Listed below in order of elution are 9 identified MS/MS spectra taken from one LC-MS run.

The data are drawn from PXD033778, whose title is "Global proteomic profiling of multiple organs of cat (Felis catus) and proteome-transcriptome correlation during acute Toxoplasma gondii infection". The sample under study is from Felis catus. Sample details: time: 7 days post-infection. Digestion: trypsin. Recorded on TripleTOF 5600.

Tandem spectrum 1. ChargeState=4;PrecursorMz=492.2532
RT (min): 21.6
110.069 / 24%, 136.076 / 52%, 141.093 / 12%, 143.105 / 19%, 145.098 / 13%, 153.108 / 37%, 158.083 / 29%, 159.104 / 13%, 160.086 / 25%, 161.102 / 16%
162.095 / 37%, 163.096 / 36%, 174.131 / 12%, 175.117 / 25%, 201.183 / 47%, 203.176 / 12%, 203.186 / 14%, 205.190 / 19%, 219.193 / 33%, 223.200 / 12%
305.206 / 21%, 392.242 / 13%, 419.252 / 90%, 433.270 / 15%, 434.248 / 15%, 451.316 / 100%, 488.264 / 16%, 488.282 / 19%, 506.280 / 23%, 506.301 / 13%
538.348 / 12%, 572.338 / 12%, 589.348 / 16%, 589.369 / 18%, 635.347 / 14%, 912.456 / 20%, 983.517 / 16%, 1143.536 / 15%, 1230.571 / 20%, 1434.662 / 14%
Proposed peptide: (+304.21)-NLGFSPEDREENVR
Confidence: 0.90
Peak annotations: y1 = 175.117, b1 = 419.252, b3-NH3 = 572.338, b3 = 589.369, y9 = 1143.536, y10 = 1230.571, y12 = 1434.662

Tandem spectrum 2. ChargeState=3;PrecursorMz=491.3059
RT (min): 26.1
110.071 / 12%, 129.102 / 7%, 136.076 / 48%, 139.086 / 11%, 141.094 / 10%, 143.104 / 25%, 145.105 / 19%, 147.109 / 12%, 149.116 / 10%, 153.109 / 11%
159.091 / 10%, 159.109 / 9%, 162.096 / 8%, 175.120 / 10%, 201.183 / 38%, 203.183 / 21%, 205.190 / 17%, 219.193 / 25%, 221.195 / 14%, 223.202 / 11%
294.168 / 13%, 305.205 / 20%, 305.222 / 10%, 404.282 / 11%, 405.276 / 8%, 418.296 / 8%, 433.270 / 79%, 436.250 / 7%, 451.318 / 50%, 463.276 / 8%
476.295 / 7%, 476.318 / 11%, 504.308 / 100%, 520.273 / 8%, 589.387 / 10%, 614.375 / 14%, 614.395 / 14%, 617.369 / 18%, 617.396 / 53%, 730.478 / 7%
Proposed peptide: (+304.21)-QALLQYK(+304.21)
Confidence: 0.99
Peak annotations: imm. Y = 136.076, a1 = 405.276, b1 = 433.270, y1 = 451.318, y5-NH3^2 = 476.295, a2 = 476.318, b2 = 504.308, y2 = 614.375, b3 = 617.396, b4 = 730.478

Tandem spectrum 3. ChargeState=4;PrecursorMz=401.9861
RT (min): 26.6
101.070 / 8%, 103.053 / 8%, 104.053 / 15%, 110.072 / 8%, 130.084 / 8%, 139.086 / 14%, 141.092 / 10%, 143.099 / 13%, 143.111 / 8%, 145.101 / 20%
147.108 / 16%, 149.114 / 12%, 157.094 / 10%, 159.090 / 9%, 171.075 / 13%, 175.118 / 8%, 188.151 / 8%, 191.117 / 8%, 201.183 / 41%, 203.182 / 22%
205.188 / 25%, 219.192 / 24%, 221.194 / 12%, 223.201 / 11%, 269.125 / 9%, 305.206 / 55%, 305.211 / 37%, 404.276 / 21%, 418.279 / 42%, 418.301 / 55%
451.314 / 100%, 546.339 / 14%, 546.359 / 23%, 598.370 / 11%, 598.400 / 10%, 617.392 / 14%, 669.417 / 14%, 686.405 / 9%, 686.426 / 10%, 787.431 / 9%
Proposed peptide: (+304.21)-IQASTMAFK(+304.21)
Confidence: 0.99
Peak annotations: imm. Q = 101.070, imm. M = 104.053, cleaved tag = 305.211, b1 = 418.301, y1 = 451.314, b2 = 546.359, b3 = 617.392, y3 = 669.417, b4-H2O = 686.405

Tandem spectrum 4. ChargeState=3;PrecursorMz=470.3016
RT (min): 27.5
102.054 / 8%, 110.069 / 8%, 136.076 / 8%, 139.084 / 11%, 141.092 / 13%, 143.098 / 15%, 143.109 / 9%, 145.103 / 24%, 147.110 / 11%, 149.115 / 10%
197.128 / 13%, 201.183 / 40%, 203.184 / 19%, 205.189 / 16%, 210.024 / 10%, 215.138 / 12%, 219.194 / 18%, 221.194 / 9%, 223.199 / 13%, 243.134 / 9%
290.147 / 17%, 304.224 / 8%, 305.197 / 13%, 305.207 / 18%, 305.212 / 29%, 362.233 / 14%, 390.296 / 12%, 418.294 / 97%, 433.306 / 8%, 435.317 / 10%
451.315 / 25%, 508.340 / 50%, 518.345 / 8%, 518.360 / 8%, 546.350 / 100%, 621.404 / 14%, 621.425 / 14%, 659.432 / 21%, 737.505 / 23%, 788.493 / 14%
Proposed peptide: (+304.21)-LQIELGK(+304.21)
Confidence: 0.99
Peak annotations: imm. E = 102.054, internal-IE-CO = 215.138, internal-IE = 243.134, cleaved tag = 305.212, a1 = 390.296, b1 = 418.294, y1-H2O = 433.306, y1 = 451.315, y2 = 508.340, a2 = 518.360, b2 = 546.350, y3 = 621.425, b3 = 659.432, b4 = 788.493

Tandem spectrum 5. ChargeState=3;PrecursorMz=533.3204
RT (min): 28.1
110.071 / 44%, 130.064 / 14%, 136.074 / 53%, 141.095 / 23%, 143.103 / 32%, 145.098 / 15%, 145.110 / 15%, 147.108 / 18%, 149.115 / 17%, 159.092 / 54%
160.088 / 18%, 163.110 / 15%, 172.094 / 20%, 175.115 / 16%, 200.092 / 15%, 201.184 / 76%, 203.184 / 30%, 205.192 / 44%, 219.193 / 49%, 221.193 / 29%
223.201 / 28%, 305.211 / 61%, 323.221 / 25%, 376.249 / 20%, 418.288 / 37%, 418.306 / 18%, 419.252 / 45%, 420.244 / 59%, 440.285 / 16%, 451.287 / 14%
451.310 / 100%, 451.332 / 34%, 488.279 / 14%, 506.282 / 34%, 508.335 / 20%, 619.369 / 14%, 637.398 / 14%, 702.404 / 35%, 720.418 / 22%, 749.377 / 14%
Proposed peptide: (+304.21)-NSLTLQWK(+304.21)
Confidence: 0.85
Lower-ranked matches: (+304.21)-NSITLAWGK(+304.21) (0.10)
Peak annotations under the best match: imm. W = 159.092, cleaved tag = 305.211, b1 = 419.252, y1 = 451.310, b2-H2O = 488.279, b2 = 506.282, b3 = 619.369, y2 = 637.398, b4-H2O = 702.404, b4 = 720.418

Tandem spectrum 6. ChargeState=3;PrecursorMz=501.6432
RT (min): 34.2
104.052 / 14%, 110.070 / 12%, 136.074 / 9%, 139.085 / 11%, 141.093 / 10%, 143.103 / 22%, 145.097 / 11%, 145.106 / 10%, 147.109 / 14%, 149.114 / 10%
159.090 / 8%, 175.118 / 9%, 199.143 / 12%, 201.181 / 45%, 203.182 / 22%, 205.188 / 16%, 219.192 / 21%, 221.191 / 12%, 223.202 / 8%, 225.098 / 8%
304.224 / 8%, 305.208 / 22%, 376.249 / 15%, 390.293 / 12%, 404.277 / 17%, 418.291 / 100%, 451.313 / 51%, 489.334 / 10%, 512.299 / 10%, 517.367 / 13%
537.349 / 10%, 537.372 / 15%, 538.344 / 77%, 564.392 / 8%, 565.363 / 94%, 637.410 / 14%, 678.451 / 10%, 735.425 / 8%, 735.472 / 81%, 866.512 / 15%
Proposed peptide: (+304.21)-LFIGMVSK(+304.21)
Confidence: 0.99
Peak annotations: imm. M = 104.052, cleaved tag = 305.208, a1 = 390.293, b1 = 418.291, y1 = 451.313, a2 = 537.372, y2 = 538.344, b2 = 565.363, y3 = 637.410, b3 = 678.451, b4 = 735.472, b5 = 866.512

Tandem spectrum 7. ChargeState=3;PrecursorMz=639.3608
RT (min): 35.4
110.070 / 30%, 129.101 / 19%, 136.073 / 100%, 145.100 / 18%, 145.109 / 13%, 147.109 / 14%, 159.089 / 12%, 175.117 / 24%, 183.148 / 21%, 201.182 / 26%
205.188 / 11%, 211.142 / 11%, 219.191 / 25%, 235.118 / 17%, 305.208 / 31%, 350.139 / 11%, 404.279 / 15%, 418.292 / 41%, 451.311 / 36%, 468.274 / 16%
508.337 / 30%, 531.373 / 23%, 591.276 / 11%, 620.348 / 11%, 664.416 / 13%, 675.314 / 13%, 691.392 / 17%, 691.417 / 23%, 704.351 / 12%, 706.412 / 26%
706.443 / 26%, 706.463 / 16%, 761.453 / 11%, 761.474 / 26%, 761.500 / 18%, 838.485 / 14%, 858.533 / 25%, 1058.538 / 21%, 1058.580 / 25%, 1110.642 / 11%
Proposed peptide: (+304.21)-ILC(+57.02)FYGPPGVGK(+304.21)
Confidence: 0.90
Peak annotations: imm. Y = 136.073, cleaved tag = 305.208, b1 = 418.292, y1 = 451.311, y2 = 508.337, b2 = 531.373, y4 = 664.416, b3 = 691.417, y5 = 761.474, b4 = 838.485, y6 = 858.533, b6 = 1058.580

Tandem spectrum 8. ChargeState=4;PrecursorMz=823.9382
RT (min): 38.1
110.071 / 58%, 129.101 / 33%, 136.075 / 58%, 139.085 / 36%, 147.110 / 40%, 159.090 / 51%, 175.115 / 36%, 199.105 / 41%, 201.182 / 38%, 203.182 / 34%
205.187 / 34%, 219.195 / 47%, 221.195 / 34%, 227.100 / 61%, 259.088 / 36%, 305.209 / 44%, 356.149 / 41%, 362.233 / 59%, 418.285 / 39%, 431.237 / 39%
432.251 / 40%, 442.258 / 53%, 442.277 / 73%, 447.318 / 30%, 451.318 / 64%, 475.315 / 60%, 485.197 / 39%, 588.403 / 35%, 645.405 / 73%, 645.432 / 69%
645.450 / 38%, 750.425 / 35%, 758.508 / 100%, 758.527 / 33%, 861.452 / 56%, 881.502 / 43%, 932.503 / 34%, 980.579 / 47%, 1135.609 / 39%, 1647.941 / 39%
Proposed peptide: (+304.21)-GLLGLPEEETELDNLTEFNTAHNK(+304.21)
Confidence: 0.90
Peak annotations: imm. H = 110.071, b1 = 362.233, a2 = 447.318, y1 = 451.318, b2 = 475.315, b3 = 588.403, b4 = 645.432, b5 = 758.508, y7 = 1135.609

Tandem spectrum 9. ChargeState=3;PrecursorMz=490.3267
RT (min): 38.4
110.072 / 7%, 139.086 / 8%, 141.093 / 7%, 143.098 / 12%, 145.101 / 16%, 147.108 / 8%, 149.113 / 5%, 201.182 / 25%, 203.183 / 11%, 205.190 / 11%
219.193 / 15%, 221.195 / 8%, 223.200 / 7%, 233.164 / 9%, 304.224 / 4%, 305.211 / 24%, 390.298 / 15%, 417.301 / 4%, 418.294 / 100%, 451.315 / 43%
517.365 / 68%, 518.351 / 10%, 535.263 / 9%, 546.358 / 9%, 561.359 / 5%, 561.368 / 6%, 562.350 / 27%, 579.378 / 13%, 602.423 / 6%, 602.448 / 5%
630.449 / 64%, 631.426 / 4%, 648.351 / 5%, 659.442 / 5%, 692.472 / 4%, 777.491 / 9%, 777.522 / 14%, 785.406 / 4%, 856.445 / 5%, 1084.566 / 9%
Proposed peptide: (+304.21)-IVLFLQK(+304.21)
Confidence: 0.99
Peak annotations: cleaved tag = 305.211, a1 = 390.298, b1 = 418.294, y1 = 451.315, b2 = 517.365, y2-H2O = 561.368, y2-NH3 = 562.350, y2 = 579.378, a3 = 602.448, b3 = 630.449, y3 = 692.472, b4 = 777.522